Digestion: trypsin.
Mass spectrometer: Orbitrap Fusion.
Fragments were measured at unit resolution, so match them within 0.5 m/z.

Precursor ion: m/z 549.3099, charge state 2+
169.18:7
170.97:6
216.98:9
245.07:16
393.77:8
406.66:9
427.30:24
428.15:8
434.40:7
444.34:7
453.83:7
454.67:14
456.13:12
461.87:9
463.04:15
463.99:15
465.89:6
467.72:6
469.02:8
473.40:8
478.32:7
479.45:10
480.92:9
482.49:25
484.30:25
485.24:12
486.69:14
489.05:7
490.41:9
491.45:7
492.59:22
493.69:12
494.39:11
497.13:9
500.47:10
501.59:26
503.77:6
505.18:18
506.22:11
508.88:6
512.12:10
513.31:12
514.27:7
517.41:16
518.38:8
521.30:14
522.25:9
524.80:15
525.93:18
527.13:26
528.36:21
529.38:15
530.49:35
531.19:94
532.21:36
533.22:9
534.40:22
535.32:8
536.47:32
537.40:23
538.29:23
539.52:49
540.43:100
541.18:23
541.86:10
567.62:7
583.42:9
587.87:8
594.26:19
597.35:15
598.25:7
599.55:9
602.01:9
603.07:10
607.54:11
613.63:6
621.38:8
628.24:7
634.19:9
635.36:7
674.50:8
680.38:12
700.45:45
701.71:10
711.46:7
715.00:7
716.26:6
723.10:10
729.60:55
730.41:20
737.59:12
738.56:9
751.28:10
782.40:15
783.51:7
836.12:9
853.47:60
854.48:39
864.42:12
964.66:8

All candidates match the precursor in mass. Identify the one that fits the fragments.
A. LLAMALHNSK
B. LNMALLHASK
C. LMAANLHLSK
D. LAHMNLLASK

Option C: LMAANLHLSK. Matched b and y ion counts: 6 for A, 2 for B, 11 for C and 5 for D.

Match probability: 0.99
What each peak is:
- 245.07: b2
- 484.30: y4
- 540.43: precursor-H2O++
- 597.35: y5
- 598.25: y5 iso1
- 711.46: y6
- 751.28: b7
- 782.40: y7
- 783.51: y7 iso1
- 853.47: y8
- 854.48: y8 iso1
- 864.42: b8